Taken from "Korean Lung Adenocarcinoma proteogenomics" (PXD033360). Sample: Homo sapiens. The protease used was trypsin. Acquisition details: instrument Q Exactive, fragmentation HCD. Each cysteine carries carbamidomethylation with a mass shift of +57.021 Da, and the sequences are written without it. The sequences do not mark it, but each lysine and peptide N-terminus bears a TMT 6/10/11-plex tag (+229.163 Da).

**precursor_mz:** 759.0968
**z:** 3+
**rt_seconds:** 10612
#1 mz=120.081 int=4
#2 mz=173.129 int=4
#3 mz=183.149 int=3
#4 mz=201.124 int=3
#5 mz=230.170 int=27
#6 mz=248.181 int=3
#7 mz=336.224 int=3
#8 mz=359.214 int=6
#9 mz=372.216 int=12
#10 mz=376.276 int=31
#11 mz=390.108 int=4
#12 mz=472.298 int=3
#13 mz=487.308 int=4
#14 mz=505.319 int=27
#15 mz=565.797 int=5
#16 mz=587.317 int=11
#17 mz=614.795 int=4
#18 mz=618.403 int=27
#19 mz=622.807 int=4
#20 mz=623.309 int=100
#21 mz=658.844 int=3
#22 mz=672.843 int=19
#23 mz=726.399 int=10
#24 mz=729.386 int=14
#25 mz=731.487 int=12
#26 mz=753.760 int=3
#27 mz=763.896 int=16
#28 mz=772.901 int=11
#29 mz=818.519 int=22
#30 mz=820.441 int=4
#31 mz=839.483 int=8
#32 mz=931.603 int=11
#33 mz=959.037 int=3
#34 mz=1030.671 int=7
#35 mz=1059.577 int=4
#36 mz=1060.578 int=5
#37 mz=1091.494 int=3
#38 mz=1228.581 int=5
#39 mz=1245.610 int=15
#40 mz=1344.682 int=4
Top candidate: ELRDICNDVLSLLEK (98%)
Chemical formula: C93[13C]8H173N23[15N]2O31S; Calculated mass: 2274.2659 Da; Share of listed intensity explained: 90%; Cleavages seen: 11 of 14; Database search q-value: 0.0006; Taxon: Homo sapiens
Fragment assignments: int(LS-CO) 173.129, int(LS) 201.124, cleaved tag 230.170, b1 359.214, b4++ 372.216, y1 376.276, int(CND) 390.108, b2 472.298, y2-H2O 487.308, y2 505.319, b7++ 565.797, b8-NH3++ 614.795, y3 618.403, b8++ 623.309, b9++ 672.843, b4-NH3 726.399, b10++ 729.386, y4 731.487, b11-H2O++ 763.896, b11++ 772.901, y5 818.519, b12-H2O++ 820.441, b5-NH3 839.483, y6 931.603, y14++ 959.037, y7 1030.671, b8-NH3 1228.581, b8 1245.610, b9 1344.682